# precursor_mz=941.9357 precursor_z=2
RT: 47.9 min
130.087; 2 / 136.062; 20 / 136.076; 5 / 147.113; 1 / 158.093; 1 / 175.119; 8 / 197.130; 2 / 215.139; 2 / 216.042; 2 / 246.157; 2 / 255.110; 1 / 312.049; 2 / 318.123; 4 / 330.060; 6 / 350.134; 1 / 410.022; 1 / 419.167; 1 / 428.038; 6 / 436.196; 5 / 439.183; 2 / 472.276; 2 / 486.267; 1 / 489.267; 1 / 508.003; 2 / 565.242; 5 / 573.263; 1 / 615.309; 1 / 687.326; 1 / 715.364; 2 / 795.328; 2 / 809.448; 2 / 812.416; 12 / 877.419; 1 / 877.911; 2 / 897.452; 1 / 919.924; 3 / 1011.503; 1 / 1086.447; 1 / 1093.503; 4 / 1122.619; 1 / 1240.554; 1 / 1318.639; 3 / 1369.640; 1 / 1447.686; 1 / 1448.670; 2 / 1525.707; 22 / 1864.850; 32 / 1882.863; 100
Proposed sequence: ELDREFGQLTEETC(+57.02)R
Conf.: 99%
Modifications: carbamidomethylation on C14; Elemental formula: C77H123N23O30S; Monoisotopic mass: 1881.8527 Da; Share of listed intensity explained: 57%; Order not fixed by the main ion series: L2-D3, R4-E5, G7-L9, T10-E11, T13-C14
Fragment assignments:
1882.863  precursor
1525.707  y12
175.119  y1
436.196  y3
565.242  y4
1093.503  y9
318.123  y2-NH3
1318.639  b11
795.328  y6
215.139  a2
877.419  y14++
1240.554  y10
1447.686  b12
158.093  y1-NH3
419.167  y3-NH3

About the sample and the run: Enzyme used for proteolysis: trypsin.